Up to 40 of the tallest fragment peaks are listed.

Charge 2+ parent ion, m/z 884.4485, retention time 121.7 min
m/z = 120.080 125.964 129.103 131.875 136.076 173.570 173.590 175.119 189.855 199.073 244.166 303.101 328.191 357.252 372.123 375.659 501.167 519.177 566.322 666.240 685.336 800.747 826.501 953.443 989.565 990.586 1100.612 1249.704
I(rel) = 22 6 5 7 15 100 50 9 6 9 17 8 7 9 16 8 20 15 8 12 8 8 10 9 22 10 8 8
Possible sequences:
1. (ac)-MESEFLYDLLQLPK 0.99
Modifications: acetylation on the N-terminus
Formula: C82H126N16O25S
Intensity explained: 42%
Backbone bonds with an ion: 7 of 13
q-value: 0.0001
From protein: Gamma-parvin (Parvg, Q8C2K9)
Position in protein: 1-14
Taxon: Mus musculus
Measured neutral mass: 1766.882 Da
Order not shown by the fragments: M1-E2, S3-E4, D8-Q11, P13-K14
Matched peaks: y2 = 244.17 | y3 = 357.25 | y7 = 826.50 | y8 = 989.57 | y10 = 1249.70 | b2 = 303.10 | b4 = 519.18 | b5 = 666.24 | y1-H2O = 129.10 | b3-H2O = 372.12 | b4-H2O = 501.17 | imm F = 120.08 | imm Y = 136.08

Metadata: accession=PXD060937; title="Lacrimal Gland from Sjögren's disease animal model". Biological source: Mus musculus. Sample conditions: material: lacrimal gland; strain: NOR/LtJ (NOD-derived); health: Sjögren's disease model (dry eye); time: 38 weeks of age; extract: urea lysate, S-Trap tryptic digest. Peptides were generated by digestion with trypsin. Instrument = Orbitrap Fusion ETD; fragmentation = HCD.